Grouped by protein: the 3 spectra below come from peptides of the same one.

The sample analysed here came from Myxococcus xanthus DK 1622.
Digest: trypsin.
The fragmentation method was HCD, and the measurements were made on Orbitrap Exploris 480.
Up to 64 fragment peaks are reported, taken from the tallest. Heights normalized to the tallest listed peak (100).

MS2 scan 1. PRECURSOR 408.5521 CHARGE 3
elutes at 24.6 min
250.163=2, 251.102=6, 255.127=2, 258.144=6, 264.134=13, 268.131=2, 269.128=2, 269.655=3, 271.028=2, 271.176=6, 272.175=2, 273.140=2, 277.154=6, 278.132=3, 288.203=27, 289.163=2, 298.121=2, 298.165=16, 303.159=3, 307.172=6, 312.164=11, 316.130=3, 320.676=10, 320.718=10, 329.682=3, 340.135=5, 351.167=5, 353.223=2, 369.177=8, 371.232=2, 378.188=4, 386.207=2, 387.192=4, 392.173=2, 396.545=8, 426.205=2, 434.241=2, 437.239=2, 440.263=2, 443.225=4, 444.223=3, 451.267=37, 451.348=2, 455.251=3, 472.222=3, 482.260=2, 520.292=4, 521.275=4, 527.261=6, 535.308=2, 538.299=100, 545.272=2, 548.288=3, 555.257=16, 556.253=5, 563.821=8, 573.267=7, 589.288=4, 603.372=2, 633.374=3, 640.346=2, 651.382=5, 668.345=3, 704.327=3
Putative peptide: EKEWLSYIR, high
Peaks accounted for: 538.299: y4, 451.267: y3, 288.203: y2, 555.257: b4-18, 369.177: b3-18, 573.267: b4, 271.176: y2-17, 258.144: b2, 251.102: int SY, 277.154: int YI, 651.382: y5, 520.292: y4-18, 521.275: y4-17, 378.188: b6-18^2+, 387.192: b3, 316.130: int EW, 269.655: y4^2+, 668.345: b5-18, 633.374: y5-18, 278.132: b4-18^2+, 444.223: int KEW, 545.272: a4, 434.241: y3-17, 298.121: int EW-18

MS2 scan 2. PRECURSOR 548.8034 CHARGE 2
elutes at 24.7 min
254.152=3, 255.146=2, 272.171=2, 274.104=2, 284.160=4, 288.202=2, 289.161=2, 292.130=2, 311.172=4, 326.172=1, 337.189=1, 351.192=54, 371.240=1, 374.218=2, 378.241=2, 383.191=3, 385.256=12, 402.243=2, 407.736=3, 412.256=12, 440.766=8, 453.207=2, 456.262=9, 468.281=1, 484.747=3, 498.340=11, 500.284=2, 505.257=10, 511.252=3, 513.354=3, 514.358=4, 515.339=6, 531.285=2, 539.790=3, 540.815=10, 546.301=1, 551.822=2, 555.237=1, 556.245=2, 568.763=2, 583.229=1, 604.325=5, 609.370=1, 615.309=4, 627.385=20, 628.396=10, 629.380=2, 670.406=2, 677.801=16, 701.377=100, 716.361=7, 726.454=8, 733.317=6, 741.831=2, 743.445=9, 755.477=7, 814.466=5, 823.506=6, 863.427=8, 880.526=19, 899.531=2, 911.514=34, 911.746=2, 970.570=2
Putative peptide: SEGPVELPLR, high
Peaks accounted for: 627.385: y5, 880.526: y8, 385.256: y3, 412.256: y7^2+, 498.340: y4, 440.766: y8^2+, 726.454: y6, 823.506: y7, 254.152: int GPV, 383.191: int EGPV, 274.104: b3, 288.202: y2, 609.370: y5-18, 326.172: int PVE
Probable second peptide in the scan: SFFTDEVPR/2 at m/z 549.27, with 272.171: y2, 371.240: y3, 500.284: y4, 615.309: y5, 716.361: y6, 863.427: y7

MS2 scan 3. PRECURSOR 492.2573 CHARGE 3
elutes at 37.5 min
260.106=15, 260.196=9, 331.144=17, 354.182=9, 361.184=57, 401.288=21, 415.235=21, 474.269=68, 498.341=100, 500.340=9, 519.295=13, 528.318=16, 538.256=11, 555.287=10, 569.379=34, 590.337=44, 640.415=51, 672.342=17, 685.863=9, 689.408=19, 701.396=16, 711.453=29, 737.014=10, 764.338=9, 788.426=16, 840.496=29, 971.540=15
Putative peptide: GMAMLMEAAAPLIR, high
Peaks accounted for: 498.341: y4, 640.415: y6, 569.379: y5, 840.496: y8, 711.453: y7, 401.288: y3, 260.106: b3, 971.540: y9

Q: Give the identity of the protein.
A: Glycosyl transferase, group 1 (MXAN_7441, Q1CVM7).

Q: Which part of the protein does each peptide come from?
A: EKEWLSYIR (219-227), SEGPVELPLR (283-292), GMAMLMEAAAPLIR (304-317).

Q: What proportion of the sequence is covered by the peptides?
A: Out of 484 residues, 33; that is 7%.